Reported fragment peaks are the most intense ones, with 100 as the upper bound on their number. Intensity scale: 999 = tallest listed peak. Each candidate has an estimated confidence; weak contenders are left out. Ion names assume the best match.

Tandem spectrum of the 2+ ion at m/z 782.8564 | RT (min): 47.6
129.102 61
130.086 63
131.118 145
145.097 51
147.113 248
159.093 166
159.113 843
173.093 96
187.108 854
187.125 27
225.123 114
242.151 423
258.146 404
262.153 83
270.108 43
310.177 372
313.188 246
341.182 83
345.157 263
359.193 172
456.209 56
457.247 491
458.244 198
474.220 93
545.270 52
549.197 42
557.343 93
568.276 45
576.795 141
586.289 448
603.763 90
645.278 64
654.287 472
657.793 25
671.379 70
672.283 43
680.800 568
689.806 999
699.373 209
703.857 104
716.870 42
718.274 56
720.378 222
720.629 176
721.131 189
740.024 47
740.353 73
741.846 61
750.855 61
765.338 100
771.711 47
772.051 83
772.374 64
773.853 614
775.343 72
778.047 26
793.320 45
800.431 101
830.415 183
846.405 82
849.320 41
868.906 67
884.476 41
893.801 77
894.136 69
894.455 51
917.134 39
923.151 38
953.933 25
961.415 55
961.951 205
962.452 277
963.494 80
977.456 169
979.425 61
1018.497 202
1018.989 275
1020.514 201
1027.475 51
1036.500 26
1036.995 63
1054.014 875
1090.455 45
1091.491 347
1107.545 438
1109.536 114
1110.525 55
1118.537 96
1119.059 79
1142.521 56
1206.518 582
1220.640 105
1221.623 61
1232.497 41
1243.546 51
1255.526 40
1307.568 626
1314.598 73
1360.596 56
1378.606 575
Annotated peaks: y1 +K (147.113) | y2 +Y (310.177) | y3 +F (457.247) | y4 +E (586.289) | y5 +L (699.373) | y6 +M (830.415) | y7 +M[Oxidation] (977.456) | y8 +N (1091.491) | y9 +D (1206.518) | y9++ (603.763) | y10 +T (1307.568) | y10++ (654.287) | y11 +A (1378.606) | y11++ (689.806) | b2 +SV (187.108) | b3 +A (258.146) | b4 +T (359.193) | b5 +D (474.220) | b9 (979.425) | b11 +EF (1255.526) | y1-H2O (129.102) | y1-NH3 (130.086) | y4-H2O (568.276) | y9-CH4SO (1142.521) | y10-H2O++ (645.278) | y11-H2O (1360.596) | y11-H2O++ (680.800) | b4-H2O (341.182) | b5-H2O (456.209) | b7-NH3 (718.274) | b8-NH3 (849.320) | b9-H2O (961.415) | b10-H2O (1090.455) | a2 (159.113) | p-CH4SO++ (750.855) | p-H2O++ (773.853) | internal AT-CO (145.097) | internal AT (173.093)
Peptide matches: {"SVATDNM[Oxidation]MLEFYK": "98%"}
Chemical formula: C68H105N15O23S2
Precursor mass error: +2.1 ppm
Bonds covered: 11 of 12
Residues whose order the peaks leave open: S1-V2

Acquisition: Organism of origin: Homo sapiens. Note that fragmentation was by HCD.